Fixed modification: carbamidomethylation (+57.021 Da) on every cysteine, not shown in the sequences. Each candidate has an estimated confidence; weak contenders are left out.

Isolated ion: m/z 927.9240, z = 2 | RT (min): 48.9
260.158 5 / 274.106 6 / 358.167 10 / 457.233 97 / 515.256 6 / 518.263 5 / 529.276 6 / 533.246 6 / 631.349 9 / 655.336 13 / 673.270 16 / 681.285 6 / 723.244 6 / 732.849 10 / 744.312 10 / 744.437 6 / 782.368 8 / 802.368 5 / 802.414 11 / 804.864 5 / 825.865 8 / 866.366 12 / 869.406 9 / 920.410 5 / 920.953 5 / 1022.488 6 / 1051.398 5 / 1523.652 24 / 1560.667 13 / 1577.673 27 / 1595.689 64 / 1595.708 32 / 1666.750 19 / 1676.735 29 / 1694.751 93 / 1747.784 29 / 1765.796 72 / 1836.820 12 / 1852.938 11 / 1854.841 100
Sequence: DNKVPTFGYDANSDAVAA
How sure: very strong, 99%
Elemental formula: C80H119N21O30
Monoisotopic mass: 1853.8432 Da
Error: -5.2 ppm
Share of listed intensity explained: 72%
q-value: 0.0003
Precursor neutral mass: 1853.833 Da
Peptide ends: one end was not made by the enzyme
Peaks accounted for:
  260.16 y3+ +VAA
  533.25 y6+ +SDA
  358.17 b3+ +DNK
  457.23 b4+ +V
  655.34 b6+ +PT
  802.41 b7+ +F
  1022.49 b9+ +GY
  1595.69 b15+
  1694.75 b16+ +V
  1765.80 b17+ +A
  804.86 y16-NH3++
  1577.67 b15-H2O+
  1676.74 b16-H2O+
  1747.78 b17-H2O+
  1666.75 a16+
  1854.84 p+
  681.29 internal PTFGYD

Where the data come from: Enzyme used for proteolysis: trypsin.